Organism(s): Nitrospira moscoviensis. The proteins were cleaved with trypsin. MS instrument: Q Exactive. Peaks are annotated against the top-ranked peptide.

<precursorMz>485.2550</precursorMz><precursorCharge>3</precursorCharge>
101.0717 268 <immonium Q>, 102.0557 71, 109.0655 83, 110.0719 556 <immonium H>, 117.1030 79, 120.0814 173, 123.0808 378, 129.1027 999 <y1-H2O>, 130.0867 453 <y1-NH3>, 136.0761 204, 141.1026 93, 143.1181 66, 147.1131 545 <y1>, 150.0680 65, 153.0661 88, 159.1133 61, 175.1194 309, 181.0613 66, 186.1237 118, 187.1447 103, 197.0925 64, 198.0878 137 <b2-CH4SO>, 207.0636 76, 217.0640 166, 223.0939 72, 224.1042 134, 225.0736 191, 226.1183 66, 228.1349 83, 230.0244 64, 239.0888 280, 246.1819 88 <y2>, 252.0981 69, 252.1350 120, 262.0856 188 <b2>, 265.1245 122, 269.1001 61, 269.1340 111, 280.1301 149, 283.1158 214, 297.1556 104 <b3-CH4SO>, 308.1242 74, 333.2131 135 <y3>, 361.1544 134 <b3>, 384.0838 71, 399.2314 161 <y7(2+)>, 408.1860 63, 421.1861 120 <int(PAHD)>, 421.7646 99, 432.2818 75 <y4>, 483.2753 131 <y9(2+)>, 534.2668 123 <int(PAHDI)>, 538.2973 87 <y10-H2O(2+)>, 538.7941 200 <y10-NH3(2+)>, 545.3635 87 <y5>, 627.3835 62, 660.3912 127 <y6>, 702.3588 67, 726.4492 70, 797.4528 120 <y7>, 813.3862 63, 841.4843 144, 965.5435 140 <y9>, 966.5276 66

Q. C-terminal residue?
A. K (lysine).

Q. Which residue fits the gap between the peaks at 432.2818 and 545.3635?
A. Measured gap 113.0817 versus residue mass 113.0841: a match to leucine or isoleucine (L/I).

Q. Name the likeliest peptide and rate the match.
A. M[Oxidation]NVQPAHDIVSVK
Chance of being right: 99%

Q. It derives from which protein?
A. Rieske iron-sulfur protein (NITMOv2_4519, A0A0K2GIW0), residues 1 to 13.

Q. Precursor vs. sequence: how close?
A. From the calculated m/z, 485.2538, an error of +2.5 ppm follows.

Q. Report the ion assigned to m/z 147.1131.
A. m/z 147.1131 is identified as y1, representing the last residue (K), charge 1+.